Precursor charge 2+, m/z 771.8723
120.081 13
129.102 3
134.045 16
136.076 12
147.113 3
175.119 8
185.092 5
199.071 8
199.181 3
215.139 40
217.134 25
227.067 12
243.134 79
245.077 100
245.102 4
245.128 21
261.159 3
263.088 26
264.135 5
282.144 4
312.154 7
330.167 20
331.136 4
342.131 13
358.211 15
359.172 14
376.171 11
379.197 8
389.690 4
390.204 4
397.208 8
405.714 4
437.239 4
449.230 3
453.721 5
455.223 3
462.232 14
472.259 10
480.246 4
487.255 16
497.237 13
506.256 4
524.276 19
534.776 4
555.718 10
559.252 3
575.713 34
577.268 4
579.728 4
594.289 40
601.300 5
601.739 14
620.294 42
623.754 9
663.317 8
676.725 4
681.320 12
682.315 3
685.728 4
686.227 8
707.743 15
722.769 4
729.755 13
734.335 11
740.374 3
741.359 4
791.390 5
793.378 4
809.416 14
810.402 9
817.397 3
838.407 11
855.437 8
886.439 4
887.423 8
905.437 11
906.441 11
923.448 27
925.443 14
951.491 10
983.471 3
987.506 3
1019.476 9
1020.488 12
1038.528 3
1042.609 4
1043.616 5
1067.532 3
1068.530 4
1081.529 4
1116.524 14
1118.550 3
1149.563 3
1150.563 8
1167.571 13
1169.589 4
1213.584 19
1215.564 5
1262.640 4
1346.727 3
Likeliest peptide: LESPPPSTNPFLED, probability 99%
PTMs: none
Formula: C69H103N15O25
Monoisotopic mass: 1541.7250 Da
Explained intensity: 61%
From protein: Vacuolar protein sorting-associated protein 53 homolog (VPS53, Q5VIR6)
Taxon: Homo sapiens
Precursor neutral mass: 1541.730 Da
Residues whose order the peaks leave open: L1-E2, P6-T8, P10-F11
Assigned peaks: 120.081: immonium F, 134.045: y1, 185.092: internal SP, 215.139: a2, 217.134: internal PF-CO, 243.134: b2, 245.077: y2-H2O, 245.128: internal PF, 261.159: internal FL, 263.088: y2, 264.135: internal SPP-H2O, 282.144: internal SPP, 312.154: b3-H2O, 330.167: b3, 358.211: internal PFL, 359.172: internal NPF, 376.171: y3, 379.197: internal SPPP, 390.204: internal FLE, 472.259: internal NPFL, 480.246: internal PPPST, 487.255: internal PFLE, 497.237: internal PPSTN, 524.276: b5, 594.289: internal PPPSTN, 620.294: y5, 734.335: y6, 791.390: b8-H2O, 905.437: b9-H2O, 906.441: b9-H2O M+1, 923.448: b9, 1019.476: y9, 1116.524: y10, 1149.563: b11-H2O, 1167.571: b11, 1213.584: y11, 1262.640: b12-H2O

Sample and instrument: The sample material stems from Homo sapiens. Note that fragmentation was by HCD.